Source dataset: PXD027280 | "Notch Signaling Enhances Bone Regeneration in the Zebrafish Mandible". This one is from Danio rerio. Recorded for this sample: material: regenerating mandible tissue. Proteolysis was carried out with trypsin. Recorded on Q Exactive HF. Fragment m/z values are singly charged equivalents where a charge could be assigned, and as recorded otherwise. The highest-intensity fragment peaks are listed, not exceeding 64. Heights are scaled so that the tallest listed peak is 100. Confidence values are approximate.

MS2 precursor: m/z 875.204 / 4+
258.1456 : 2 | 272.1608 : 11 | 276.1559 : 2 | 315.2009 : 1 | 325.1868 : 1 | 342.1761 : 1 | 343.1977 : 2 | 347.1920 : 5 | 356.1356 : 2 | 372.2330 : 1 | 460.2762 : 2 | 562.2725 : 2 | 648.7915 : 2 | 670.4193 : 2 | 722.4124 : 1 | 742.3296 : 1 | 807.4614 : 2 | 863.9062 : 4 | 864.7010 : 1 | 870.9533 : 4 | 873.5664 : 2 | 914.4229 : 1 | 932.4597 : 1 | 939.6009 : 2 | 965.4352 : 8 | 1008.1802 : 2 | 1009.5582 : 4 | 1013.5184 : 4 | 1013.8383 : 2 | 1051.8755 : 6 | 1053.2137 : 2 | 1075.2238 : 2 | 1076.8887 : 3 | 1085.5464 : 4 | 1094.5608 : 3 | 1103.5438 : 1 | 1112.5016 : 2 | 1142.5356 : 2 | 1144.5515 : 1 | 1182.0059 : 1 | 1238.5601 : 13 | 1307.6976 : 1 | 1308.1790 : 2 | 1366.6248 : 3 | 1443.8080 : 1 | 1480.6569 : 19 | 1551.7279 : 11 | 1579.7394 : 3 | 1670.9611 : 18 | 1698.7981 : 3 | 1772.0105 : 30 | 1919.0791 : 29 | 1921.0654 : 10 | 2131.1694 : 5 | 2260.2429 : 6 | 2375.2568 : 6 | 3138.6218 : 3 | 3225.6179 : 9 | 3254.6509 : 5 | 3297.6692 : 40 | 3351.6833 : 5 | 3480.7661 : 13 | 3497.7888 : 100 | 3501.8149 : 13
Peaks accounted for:
ion	m/z
y2 +EK	276.16
y3 +A	347.19
y4 +I	460.28
y6 +PI	670.42
y8 +LR	939.60
y12++	722.41
y14++ +GL	807.46
y15 +G	1670.96
y16 +T	1772.01
y17 +F	1919.08
y21	2260.24
y22 +D	2375.26
y32	3297.67
b3 +SIA	272.16
b4 +A	343.20
b13	1238.56
b15 +GA	1366.62
b16 +N	1480.66
b17 +V	1579.74
b33	3351.68
y2-H2O	258.15
y30-NH3	3138.62
b4-H2O	325.19
a4	315.20
a17	1551.73
precursor-NH3++++	870.95
precursor	3497.79
int LNN	342.18
Sequence: SIAAGGTDIVTVDGANVFTGGLNNYLLRPIIAEK and a calcium ion in place of two protons (+37.947 Da), position not fixed by the fragments - 90%
Protein's organism: Danio rerio | Observed mass: 3496.787 Da